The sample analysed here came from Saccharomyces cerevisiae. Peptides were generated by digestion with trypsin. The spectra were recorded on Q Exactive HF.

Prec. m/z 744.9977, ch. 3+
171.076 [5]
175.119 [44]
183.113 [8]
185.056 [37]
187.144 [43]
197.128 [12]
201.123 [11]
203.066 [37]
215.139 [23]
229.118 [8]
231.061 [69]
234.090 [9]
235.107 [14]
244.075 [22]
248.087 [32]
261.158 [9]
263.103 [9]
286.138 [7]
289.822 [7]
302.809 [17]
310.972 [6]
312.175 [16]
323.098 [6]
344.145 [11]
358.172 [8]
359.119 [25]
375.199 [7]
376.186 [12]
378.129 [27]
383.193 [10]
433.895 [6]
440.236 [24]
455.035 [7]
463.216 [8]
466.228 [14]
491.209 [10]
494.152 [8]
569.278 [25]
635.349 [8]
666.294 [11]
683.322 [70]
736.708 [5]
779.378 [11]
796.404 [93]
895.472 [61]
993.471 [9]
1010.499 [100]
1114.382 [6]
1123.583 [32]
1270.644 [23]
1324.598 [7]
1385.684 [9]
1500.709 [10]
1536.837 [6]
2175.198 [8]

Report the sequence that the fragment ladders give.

Neutral precursor mass: 2231.971 Da, from m/z 744.9977 at charge 3+.

y series, C-terminal residue first, counted from water plus a proton (19.018):
y1 175.119: +156.101 = R
y2 312.175: +137.056 = H
y3 440.236: +128.061 = Q
y4 569.278: +129.042 = E
y5 683.322: +114.044 = N
y6 796.404: +113.082 = L/I
y7 895.472: +99.068 = V
y8 1010.499: +115.027 = D
y9 1123.583: +113.084 = L/I
y10 1270.644: +147.061 = F
y11 1385.684: +115.040 = D
y12 1500.709: +115.025 = D
Step from the last y ion to MH+: 732.27 = a gap, not read here

From the N-terminus, the b series, with one proton (1.007) as its origin:
b2 231.061: +230.054 = a mass that would fit D + D
b3 359.119: +128.058 = Q

Joining the ladders at b 359.119 and y 1500.709: 374.16 = a gap, not read here

These steps get as far as <gap 230.054>Q<gap 374.16>DDFLDVLNEQHR, leaving the gaps open. L is written for L/I.

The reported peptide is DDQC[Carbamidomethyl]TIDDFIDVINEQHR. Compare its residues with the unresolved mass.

DD accounts for the 230.054 gap (calc. 230.054).
C[Carbamidomethyl]TI accounts for the 374.16 gap (calc. 374.162).
Whole peptide: calculated 2231.975 Da, measured 2231.971.

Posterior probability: 0.99
Fragment matches: y1 = 175.12, y2 = 312.18, y3 = 440.24, y4 = 569.28, y5 = 683.32, y6 = 796.40, y7 = 895.47, y8 = 1010.50, y9 = 1123.58, y10 = 1270.64, y11 = 1385.68, y12 = 1500.71, b2 = 231.06, b3 = 359.12, y5-NH3 = 666.29, y6-NH3 = 779.38, y8-NH3 = 993.47, a2 = 203.07, int TI-CO = 187.14, int TI-H2O = 197.13, int ID-CO = 201.12, int TI = 215.14, int ID = 229.12, int DF-CO = 235.11, int FI = 261.16, int DF = 263.10, int IDD = 344.15, int DFI = 376.19, int DDF = 378.13, int IDDF = 491.21